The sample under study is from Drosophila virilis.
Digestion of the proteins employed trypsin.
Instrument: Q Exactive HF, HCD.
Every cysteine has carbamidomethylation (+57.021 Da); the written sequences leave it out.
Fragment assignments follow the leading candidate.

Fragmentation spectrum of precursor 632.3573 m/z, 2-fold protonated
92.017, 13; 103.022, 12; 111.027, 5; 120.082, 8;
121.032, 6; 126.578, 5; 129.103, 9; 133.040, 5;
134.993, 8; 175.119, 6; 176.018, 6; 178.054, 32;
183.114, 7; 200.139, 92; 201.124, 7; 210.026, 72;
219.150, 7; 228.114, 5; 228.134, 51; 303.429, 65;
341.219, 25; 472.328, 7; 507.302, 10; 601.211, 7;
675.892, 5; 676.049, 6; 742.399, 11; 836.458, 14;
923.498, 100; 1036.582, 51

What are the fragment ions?
175.119: y1+, 507.302: y4+, 836.458: y7+, 923.498: y8+, 1036.582: y9+, 228.134: b2+, 341.219: b3+, 200.139: a2+, 183.114: int IS-H2O, 201.124: int IS, 120.082: immonium F

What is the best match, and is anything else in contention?
NLISSEIGKFR
Chance of being right: 0.99
Competing matches: none in contention